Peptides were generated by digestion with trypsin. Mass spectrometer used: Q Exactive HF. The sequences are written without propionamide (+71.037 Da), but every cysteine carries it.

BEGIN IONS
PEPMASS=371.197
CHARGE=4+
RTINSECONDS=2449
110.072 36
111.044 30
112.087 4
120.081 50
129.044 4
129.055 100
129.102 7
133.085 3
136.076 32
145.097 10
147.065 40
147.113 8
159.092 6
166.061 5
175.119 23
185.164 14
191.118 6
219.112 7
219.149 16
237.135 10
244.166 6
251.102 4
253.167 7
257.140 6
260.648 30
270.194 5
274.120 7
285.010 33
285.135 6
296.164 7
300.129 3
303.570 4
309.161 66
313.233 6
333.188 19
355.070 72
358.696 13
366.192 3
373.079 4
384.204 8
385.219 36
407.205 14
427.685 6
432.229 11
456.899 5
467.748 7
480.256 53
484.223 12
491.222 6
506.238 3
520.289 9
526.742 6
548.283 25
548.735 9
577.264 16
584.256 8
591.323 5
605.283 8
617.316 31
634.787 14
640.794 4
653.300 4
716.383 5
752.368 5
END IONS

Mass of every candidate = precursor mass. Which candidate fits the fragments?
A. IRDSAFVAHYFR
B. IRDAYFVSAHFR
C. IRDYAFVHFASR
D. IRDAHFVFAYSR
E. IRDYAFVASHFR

C. Ion matches (b and y): 4 for A, 9 for B, 13 for C, 4 for D and 11 for E.

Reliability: high
Peaks accounted for: 110.072 (Imm-H), 112.087 (Imm-R-NH3), 120.081 (Imm-F), 136.076 (Imm-Y), 175.119 (y1), 191.118 (int(AF-CO)), 219.112 (int(AF)), 237.135 (int(VH)), 253.167 (b2-NH3), 257.140 (int(HF-CO)), 270.194 (b2), 285.135 (int(HF)), 309.161 (y5 2+), 333.188 (y3), 358.696 (y6 2+), 384.204 (int(FVH)), 385.219 (b3), 432.229 (y7 2+), 456.899 (y11 3+), 467.748 (y8 2+), 480.256 (y4), 506.238 (int(RDYA)), 520.289 (a4), 548.283 (b4), 617.316 (y5), 716.383 (y6)